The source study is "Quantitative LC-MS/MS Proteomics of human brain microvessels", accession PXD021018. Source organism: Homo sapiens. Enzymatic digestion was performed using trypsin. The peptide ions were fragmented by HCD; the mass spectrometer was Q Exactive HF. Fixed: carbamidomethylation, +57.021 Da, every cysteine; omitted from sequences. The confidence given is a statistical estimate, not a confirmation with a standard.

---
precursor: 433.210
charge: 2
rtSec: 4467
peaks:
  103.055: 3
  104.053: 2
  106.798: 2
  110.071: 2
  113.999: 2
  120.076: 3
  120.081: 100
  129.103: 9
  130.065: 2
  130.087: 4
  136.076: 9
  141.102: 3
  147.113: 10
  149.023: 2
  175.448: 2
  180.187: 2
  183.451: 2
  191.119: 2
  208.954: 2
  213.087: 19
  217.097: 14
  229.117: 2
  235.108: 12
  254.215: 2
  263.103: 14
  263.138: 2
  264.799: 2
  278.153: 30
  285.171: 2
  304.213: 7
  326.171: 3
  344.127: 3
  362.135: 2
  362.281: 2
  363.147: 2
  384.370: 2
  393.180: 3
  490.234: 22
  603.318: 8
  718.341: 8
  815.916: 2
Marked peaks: y1 +K = 147.113, y2 +M = 278.153, y3 +D = 393.180, y4 +P = 490.234, y5 +L = 603.318, y6 +D = 718.341, b2 +FD = 263.103, y1-H2O = 129.103, y1-NH3 = 130.087, a2 = 235.108, int. PD = 213.087, int. DL = 229.117, int. DLP = 326.171, int. PDM = 344.127, imm(M) = 104.053, imm(F) = 120.081
Sequence: FDLPDMK (99%)
Mods: none
Chemical formula: C39H60N8O12S
Protein's organism: Homo sapiens
Measured neutral mass: 864.405 Da
Order not shown by the fragments: none